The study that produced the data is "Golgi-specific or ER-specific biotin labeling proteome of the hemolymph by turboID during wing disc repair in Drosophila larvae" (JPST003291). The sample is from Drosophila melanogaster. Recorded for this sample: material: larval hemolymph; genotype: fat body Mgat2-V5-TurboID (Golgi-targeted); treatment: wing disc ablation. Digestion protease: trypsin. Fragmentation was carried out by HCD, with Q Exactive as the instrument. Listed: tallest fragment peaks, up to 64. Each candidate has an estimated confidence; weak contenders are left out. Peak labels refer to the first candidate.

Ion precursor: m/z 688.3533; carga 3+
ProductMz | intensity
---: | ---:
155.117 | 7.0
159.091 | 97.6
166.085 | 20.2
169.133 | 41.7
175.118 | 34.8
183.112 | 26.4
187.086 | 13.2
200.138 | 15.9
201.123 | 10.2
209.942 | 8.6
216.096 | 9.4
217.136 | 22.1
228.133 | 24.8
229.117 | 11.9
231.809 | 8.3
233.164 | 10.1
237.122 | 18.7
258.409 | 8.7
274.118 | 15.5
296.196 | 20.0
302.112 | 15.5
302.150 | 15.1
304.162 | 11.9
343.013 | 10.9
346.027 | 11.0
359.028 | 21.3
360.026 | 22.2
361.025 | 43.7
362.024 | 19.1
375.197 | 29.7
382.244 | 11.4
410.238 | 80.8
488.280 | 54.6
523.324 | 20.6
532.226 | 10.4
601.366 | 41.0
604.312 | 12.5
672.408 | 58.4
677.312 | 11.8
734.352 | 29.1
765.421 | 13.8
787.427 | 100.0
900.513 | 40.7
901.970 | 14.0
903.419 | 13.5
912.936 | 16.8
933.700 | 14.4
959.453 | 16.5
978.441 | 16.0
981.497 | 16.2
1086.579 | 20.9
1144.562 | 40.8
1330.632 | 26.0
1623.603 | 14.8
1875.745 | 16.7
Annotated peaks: 175.118 [y1]; 304.162 [y2]; 375.197 [y3]; 488.280 [y4]; 601.366 [y5]; 672.408 [y6]; 787.427 [y7]; 900.513 [y8]; 1086.579 [y9]; 959.453 [b9-H2O]; 233.164 [a2]; 159.091 [imm W]
Possible sequences:
* FLDNSIDTAWLDALIAER - near certain
Modifications: none | Elemental formula: C93H143N23O30 | Intensity explained: 39% | Bonds covered: 9 of 17 | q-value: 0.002 | Protein: Acetyl-CoA carboxylase, isoform A (Acc, A1Z784) | Protein positions: 740-757 | Organism: Drosophila melanogaster | Stretches of unproven order: F1-A9